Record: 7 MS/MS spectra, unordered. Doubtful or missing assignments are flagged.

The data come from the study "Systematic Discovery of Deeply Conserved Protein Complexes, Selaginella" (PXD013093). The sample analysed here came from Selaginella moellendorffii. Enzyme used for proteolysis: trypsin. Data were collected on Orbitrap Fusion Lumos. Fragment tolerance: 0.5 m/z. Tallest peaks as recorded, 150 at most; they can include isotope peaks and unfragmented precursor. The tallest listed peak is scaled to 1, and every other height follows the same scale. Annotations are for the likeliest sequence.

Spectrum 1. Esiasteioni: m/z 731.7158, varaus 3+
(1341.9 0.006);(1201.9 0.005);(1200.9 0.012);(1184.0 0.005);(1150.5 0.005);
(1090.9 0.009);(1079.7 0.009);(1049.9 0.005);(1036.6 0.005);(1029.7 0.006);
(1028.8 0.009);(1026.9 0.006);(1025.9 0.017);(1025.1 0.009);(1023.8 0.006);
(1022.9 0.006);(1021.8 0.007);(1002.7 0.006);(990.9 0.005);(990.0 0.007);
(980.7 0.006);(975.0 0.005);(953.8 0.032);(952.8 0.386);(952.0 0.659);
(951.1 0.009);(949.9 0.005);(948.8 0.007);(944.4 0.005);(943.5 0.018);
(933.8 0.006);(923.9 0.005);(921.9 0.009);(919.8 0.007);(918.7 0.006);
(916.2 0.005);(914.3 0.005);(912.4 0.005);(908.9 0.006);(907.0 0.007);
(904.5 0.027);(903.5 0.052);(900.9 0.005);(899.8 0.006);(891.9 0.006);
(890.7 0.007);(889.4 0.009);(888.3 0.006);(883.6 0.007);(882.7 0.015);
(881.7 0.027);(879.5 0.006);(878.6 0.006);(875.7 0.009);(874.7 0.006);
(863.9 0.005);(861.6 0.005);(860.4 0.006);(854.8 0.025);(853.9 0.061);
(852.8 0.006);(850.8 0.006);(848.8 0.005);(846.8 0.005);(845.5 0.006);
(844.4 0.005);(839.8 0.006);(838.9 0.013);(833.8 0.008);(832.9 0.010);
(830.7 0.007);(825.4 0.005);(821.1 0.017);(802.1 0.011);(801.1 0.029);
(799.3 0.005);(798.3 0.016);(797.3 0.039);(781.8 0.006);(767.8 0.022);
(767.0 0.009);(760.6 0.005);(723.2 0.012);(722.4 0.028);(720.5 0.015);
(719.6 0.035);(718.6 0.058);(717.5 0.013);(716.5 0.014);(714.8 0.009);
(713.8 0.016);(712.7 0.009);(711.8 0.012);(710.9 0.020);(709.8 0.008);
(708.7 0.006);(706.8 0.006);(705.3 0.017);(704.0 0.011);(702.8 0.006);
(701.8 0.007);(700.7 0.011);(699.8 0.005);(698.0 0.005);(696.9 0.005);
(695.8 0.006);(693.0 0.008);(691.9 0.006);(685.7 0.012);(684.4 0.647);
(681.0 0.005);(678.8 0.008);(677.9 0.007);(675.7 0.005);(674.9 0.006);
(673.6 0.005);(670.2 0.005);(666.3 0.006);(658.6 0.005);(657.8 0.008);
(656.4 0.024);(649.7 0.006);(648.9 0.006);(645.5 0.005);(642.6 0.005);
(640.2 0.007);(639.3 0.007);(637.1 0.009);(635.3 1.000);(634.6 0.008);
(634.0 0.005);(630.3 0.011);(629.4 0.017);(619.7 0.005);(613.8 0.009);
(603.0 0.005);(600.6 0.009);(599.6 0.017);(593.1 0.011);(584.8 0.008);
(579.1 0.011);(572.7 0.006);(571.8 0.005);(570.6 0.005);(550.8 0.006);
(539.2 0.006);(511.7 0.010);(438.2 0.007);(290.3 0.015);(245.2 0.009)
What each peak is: 635.3 y_17³⁺; 656.4 b_13²⁺; 684.4 y_18³⁺; 718.6 y_6; 719.6 y_6 isotope; 881.7 y_7; 882.7 y_7 isotope; 952.0 y_17²⁺
Matches:
1) AAFPVIKPPGAN[+0.9840]FYPLDMDK selected as M+1 0.50

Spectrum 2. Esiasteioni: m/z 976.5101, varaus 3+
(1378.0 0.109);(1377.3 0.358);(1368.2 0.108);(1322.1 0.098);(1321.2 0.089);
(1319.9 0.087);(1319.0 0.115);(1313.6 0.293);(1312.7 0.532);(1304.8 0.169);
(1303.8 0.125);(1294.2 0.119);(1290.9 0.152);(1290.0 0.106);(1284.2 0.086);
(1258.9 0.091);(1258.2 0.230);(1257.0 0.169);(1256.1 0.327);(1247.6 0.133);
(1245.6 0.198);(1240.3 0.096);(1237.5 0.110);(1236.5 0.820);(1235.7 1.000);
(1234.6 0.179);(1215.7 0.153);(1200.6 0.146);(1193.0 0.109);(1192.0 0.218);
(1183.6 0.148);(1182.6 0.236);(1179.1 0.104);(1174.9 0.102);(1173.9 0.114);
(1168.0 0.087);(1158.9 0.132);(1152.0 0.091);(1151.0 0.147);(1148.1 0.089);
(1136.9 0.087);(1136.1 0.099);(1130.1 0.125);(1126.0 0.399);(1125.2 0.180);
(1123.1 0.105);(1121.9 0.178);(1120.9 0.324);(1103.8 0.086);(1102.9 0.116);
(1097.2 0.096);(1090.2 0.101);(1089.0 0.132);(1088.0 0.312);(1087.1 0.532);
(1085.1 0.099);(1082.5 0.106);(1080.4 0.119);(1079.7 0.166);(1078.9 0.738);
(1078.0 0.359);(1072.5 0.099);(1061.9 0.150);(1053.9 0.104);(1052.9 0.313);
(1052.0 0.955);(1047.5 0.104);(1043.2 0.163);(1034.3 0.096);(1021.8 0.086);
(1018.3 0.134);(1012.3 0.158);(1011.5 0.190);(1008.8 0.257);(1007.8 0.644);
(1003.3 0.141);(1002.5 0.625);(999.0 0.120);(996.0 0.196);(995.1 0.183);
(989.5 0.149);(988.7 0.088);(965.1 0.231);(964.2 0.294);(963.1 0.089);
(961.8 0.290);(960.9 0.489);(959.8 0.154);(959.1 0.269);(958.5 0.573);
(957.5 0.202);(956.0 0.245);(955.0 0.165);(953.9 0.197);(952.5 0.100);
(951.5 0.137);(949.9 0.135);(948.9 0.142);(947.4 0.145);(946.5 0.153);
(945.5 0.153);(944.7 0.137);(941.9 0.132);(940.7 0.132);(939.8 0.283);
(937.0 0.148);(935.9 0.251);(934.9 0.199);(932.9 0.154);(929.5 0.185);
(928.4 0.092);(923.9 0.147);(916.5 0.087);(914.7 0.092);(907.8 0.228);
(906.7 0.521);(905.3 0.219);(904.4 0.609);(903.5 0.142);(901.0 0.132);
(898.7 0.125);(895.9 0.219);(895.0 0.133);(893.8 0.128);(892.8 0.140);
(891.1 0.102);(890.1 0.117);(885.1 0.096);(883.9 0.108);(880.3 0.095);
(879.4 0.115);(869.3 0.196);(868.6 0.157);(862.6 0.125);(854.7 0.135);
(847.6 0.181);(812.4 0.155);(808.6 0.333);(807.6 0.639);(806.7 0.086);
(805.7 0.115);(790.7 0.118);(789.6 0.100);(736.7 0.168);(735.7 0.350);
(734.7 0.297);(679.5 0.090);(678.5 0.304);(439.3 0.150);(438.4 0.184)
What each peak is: 678.5 y_5; 679.5 y_5 isotope; 789.6 y_6-H2O; 807.6 y_6; 808.6 y_6 isotope; 869.3 b_15²⁺; 904.4 b_16²⁺; 906.7 y_7; 907.8 y_7 isotope; 1007.8 y_8; 1008.8 y_8 isotope; 1120.9 y_9; 1121.9 y_9 isotope; 1126.0 b_20²⁺; 1256.1 b_22²⁺; 1312.7 b_23²⁺; 1377.3 b_24²⁺
Matches:
1) YGLLEEGQN[+0.9840]KLDYVLALTVENFLER 0.50
2) YGLLEEGQ[+0.9840]NKLDYVLALTVENFLER 0.40
The doubt is over which residue is modified.

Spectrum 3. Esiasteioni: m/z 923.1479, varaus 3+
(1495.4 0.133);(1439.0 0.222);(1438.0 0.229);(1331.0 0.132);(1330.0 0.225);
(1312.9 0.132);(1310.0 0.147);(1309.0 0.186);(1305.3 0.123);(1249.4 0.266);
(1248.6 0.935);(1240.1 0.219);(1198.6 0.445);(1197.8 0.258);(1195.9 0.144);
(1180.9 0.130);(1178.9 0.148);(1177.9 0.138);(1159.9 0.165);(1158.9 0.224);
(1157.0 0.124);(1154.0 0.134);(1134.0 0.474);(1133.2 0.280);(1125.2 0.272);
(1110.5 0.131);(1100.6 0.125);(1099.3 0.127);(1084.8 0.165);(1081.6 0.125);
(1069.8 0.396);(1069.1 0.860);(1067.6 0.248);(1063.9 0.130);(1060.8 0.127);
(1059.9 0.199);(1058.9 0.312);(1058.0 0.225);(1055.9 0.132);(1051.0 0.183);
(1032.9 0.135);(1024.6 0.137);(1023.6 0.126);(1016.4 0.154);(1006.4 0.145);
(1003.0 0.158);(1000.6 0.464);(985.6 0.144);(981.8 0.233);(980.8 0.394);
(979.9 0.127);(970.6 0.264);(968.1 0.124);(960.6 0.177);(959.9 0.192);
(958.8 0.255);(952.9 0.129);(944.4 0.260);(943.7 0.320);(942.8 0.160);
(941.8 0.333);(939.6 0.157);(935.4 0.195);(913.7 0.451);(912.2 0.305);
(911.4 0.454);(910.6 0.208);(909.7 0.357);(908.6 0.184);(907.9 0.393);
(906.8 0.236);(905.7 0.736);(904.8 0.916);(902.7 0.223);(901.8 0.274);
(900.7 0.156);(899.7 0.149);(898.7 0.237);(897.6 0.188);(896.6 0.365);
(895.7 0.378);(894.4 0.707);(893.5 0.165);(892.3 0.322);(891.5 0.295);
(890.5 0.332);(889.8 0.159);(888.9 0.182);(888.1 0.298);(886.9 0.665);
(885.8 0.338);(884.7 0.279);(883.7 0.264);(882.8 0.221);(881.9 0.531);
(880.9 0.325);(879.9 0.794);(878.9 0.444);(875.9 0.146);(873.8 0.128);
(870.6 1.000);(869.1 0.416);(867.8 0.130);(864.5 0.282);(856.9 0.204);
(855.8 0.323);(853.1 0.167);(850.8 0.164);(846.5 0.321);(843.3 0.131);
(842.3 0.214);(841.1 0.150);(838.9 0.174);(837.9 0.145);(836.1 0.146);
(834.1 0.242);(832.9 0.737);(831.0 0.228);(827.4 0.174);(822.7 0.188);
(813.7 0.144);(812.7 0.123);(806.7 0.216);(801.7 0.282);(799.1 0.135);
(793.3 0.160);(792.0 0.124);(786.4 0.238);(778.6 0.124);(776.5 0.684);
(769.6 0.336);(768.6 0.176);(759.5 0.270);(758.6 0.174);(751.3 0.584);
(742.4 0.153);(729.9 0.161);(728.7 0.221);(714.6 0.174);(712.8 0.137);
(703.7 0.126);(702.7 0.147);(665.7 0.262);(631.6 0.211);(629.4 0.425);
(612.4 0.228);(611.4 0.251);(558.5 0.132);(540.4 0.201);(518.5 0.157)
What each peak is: 629.4 y_17³⁺; 786.4 y_14²⁺; 855.8 b_16²⁺; 894.4 y_16²⁺; 904.8 b_17²⁺; 943.7 y_17²⁺; 1067.6 b_10; 1125.2 b_21²⁺; 1133.2 y_20²⁺; 1197.8 y_21²⁺; 1248.6 y_22²⁺
Matches:
1) SAITEEHIVSQLEGNTVQQALENKK selected as M+1 0.55
2) SAITEEHIVSQ[+0.9840]LEGNTVQQALENKK 0.30
The 1 Da shift has two readings: isotope or deamidation.

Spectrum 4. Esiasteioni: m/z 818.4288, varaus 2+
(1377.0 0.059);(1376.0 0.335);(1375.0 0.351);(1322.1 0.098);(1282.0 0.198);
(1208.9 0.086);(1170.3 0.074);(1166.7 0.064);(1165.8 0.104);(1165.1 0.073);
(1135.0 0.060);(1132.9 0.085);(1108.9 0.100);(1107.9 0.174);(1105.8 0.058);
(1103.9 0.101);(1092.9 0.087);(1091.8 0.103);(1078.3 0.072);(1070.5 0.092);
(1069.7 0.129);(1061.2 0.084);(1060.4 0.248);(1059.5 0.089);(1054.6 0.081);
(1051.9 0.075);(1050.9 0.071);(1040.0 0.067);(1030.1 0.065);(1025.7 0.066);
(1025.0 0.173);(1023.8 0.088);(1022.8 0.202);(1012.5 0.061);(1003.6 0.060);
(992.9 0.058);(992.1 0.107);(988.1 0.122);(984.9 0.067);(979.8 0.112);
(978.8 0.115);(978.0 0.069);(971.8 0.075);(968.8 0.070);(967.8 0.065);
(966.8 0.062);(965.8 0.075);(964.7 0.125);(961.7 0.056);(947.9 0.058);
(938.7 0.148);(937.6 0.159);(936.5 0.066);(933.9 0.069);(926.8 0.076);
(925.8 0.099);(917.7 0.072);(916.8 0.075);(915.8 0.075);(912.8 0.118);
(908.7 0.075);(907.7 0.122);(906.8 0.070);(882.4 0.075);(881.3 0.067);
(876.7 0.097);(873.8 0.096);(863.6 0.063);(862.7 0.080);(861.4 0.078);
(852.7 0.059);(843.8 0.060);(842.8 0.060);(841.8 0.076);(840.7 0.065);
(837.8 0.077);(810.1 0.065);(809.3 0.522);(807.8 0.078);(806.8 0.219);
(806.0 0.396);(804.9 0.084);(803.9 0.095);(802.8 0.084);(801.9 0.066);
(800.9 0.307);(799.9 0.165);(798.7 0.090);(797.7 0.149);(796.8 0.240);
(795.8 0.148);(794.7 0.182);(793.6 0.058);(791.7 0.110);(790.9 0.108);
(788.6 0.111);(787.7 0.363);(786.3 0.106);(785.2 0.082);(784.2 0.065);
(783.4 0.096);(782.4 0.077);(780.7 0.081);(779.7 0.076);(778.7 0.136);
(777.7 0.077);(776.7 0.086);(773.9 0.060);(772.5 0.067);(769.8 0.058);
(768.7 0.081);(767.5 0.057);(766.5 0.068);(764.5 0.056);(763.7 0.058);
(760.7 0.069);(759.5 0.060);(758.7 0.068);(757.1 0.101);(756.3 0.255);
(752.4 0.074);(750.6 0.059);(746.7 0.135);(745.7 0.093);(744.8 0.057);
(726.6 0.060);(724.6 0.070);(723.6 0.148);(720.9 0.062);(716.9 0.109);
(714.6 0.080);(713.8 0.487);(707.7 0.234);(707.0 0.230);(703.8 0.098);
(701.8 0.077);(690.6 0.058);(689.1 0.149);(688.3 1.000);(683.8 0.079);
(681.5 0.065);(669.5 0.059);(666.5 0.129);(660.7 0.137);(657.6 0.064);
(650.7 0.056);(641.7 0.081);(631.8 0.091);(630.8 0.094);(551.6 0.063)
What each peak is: nothing assigned
Matches: no reliable match

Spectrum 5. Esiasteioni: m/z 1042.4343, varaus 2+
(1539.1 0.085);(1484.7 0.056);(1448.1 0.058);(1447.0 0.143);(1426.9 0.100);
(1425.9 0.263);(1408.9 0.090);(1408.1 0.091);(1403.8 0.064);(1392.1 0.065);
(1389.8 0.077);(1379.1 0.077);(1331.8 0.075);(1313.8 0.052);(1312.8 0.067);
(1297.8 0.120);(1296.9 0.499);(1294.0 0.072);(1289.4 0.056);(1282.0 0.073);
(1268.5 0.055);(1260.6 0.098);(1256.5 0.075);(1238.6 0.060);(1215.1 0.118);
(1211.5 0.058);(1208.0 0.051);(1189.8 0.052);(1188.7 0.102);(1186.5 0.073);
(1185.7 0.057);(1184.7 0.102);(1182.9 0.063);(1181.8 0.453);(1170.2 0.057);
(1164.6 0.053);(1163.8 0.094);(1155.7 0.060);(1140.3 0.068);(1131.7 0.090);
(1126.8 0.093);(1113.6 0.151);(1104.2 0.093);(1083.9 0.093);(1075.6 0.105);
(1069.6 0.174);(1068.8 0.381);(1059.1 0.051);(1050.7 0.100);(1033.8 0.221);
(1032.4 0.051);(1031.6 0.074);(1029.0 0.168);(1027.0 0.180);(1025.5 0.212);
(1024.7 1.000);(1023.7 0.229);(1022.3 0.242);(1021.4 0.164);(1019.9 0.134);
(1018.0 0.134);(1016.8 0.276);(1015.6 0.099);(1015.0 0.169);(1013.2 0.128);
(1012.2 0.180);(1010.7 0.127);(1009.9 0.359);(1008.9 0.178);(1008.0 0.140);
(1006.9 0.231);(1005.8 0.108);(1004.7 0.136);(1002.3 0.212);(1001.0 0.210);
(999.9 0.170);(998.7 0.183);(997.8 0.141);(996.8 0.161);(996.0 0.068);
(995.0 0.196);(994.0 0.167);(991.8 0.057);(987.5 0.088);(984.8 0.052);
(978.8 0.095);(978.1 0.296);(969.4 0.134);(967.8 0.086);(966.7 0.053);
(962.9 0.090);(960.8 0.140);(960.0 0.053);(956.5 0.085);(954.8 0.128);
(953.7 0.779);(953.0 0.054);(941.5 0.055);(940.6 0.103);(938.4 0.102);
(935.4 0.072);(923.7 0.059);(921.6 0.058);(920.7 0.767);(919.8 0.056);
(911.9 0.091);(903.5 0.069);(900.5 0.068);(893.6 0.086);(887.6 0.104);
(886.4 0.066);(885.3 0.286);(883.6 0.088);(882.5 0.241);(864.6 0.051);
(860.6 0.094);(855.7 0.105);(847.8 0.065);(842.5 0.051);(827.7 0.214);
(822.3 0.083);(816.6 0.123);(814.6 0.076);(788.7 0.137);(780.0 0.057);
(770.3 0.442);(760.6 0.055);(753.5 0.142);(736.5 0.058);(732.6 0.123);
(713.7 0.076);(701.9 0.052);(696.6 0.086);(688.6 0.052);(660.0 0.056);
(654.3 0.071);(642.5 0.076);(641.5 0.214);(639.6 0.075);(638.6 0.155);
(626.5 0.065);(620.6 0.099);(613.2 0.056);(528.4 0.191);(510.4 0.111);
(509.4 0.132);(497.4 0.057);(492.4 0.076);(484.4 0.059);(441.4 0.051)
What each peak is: 509.4 y_4; 528.4 b_5-H2O; 620.6 y_5-H2O; 638.6 y_5; 639.6 y_5 isotope; 641.5 b_6-H2O; 642.5 b_6-H2O isotope; 753.5 y_6; 760.6 a_7; 770.3 y_13²⁺; 788.7 b_7; 827.7 y_14²⁺; 864.6 y_7-H2O; 882.5 y_7; 883.6 y_7 isotope; 903.5 b_8; 920.7 y_16²⁺; 953.7 y_8; 954.8 y_8 isotope; 998.7 b_9-H2O; 1016.8 b_9; 1033.8 prec-H2O²⁺; 1068.8 y_9; 1069.6 y_9 isotope; 1131.7 b_10; 1181.8 y_10; 1182.9 y_10 isotope; 1184.7 b_11-H2O; 1185.7 b_11-H2O isotope; 1296.9 y_11; 1297.8 y_11 isotope; 1331.8 b_12; 1425.9 y_12; 1426.9 y_12 isotope; 1447.0 b_13; 1448.1 b_13 isotope; 1539.1 y_13
Matches:
1) EDADDLEDLDAEDEPQHK 0.99
Molecular formula: C84H126N22O40

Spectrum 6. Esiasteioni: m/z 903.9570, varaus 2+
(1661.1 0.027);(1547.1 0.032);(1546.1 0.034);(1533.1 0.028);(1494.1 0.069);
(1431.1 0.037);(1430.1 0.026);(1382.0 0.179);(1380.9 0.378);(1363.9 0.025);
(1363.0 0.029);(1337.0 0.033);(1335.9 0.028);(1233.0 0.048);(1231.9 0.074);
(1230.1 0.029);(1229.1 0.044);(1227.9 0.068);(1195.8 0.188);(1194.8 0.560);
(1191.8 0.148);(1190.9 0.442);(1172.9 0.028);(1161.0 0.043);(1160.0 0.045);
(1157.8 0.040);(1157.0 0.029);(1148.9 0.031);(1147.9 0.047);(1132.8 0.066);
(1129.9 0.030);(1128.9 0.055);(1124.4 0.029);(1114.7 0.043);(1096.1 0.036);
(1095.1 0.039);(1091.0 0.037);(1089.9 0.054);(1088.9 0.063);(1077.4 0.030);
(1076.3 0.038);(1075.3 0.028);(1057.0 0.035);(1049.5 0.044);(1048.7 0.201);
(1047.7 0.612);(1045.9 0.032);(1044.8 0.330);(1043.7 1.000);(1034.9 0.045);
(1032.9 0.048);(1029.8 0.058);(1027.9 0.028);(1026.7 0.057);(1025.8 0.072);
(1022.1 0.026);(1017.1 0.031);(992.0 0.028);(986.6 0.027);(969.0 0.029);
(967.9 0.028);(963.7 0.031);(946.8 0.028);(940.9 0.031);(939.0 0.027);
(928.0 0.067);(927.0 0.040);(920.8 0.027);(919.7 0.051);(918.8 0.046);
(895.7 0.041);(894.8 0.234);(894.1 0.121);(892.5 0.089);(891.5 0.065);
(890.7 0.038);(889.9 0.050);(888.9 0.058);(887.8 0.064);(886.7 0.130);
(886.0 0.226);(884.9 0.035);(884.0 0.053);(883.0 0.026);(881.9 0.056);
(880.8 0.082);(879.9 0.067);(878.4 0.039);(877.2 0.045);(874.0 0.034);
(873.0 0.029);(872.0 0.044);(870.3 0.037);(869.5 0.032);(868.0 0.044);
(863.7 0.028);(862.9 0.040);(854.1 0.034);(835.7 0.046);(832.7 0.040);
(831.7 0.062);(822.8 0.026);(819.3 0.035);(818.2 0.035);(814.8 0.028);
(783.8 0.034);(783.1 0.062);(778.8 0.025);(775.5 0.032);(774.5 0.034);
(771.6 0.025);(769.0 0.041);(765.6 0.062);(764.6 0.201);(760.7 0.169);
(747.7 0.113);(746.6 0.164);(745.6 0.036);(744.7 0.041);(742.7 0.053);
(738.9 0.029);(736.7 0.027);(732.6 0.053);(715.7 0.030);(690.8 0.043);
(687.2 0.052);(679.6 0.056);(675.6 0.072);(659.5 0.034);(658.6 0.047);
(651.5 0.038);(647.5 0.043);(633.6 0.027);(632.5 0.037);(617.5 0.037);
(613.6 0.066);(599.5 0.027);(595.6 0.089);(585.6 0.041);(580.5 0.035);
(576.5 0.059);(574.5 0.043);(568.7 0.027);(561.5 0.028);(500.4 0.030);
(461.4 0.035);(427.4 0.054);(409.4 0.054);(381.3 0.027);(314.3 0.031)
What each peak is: 409.4 b_4-H2O; 461.4 y_3; 576.5 y_4; 599.5 b_5-H2O; 617.5 b_5; 658.6 y_5-NH3; 675.6 y_5; 736.7 a_6; 746.6 b_6-H2O; 764.6 b_6; 765.6 b_6 isotope; 831.7 y_7; 832.7 y_7 isotope; 894.8 prec-H2O²⁺; 1025.8 y_9-H2O; 1043.7 y_9; 1044.8 y_9 isotope; 1132.8 b_10; 1190.9 y_10; 1191.8 y_10 isotope; 1231.9 b_11; 1233.0 b_11 isotope; 1380.9 y_11; 1382.0 y_11 isotope
Matches:
1) EIALW[+3.9949]FPDGVVDWQK 0.75

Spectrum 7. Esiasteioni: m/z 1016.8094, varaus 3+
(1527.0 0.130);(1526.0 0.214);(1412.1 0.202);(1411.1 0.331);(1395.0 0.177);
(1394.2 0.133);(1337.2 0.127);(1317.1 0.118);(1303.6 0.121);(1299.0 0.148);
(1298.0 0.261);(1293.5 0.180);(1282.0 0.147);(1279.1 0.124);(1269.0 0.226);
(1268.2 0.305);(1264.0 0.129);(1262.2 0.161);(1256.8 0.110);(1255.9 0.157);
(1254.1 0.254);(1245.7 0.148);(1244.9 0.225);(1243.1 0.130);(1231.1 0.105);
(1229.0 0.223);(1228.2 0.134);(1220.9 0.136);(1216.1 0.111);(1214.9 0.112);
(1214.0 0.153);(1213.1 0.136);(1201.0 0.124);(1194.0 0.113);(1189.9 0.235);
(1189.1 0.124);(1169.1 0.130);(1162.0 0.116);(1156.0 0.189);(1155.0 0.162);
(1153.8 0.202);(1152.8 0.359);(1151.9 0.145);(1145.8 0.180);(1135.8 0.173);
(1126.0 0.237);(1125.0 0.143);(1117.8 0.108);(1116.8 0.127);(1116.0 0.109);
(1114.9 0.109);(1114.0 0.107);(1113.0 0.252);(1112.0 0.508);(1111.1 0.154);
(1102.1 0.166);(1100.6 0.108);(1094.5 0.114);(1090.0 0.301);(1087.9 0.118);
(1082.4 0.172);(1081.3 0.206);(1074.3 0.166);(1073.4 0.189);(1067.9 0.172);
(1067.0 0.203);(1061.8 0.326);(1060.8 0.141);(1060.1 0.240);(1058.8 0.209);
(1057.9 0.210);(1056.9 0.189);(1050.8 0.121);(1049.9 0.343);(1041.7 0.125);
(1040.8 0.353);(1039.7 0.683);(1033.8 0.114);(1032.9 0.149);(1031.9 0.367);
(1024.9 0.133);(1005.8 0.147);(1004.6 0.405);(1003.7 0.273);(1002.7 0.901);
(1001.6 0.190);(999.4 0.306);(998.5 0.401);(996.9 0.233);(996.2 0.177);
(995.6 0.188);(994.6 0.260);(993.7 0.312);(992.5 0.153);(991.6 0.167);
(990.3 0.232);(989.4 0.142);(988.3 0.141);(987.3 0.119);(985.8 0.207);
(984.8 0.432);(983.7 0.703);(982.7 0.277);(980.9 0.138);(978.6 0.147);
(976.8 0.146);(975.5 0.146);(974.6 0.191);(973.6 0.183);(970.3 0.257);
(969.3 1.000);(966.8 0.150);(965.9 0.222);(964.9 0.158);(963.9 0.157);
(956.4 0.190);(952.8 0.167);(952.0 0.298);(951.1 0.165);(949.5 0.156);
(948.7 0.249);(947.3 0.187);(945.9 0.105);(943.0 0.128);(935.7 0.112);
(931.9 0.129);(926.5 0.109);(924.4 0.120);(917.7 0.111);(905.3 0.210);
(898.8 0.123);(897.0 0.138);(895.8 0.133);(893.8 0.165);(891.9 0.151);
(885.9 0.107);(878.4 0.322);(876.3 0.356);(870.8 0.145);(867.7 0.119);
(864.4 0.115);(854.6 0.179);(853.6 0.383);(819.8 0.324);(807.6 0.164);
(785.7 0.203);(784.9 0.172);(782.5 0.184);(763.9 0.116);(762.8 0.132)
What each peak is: 782.5 y_6; 819.8 y_14²⁺; 853.6 y_7; 854.6 y_7 isotope; 876.3 y_15²⁺; 948.7 b_16²⁺; 969.3 y_16²⁺; 982.7 y_8; 983.7 b_9; 984.8 b_9 isotope; 1039.7 y_9; 1040.8 y_9 isotope; 1090.0 y_18²⁺; 1152.8 y_10; 1153.8 y_10 isotope; 1298.0 b_11; 1299.0 b_11 isotope; 1411.1 b_12; 1412.1 b_12 isotope; 1526.0 b_13; 1527.0 b_13 isotope
Matches:
1) IEEAVEQAIQWLDQNQLGEADEFEDK selected as M+1 0.70
2) IEEAVEQAIQWLDQ[+0.9840]NQLGEADEFEDK 0.10
3) IEEAVEQAIQWLDQN[+0.9840]QLGEADEFEDK 0.05